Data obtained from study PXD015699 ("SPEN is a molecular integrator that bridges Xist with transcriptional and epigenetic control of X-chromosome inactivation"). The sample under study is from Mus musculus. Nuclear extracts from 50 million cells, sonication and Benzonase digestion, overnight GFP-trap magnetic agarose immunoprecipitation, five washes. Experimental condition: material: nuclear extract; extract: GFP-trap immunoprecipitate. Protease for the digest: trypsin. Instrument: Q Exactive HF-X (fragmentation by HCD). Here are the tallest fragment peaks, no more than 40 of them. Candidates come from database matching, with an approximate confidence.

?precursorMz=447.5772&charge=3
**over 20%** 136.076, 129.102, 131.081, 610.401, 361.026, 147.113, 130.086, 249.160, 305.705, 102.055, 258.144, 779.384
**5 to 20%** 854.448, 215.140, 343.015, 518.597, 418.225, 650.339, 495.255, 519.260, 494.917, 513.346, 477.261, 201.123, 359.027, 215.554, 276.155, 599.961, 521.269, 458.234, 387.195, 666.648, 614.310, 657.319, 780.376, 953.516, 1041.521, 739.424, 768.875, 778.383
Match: LSVGGDSDPPLKR
Reliability: fairly confident
Close rivals: none close
Formula: C57H97N17O20
Precursor error: +0.1 ppm
Bonds covered: 5 of 12
Protein match: Zinc finger CCCH domain-containing protein 11A (Zc3h11a, Q6NZF1)
Protein's organism: Mus musculus
Neutral mass: 1339.710 Da
Stretches of unproven order: G4-D8, P10-R13
Annotation: 201.123 b2, 305.705 y5 2+, 513.346 y4, 521.269 y10 2+, 610.401 y5, 614.310 y12 2+, 1041.521 y10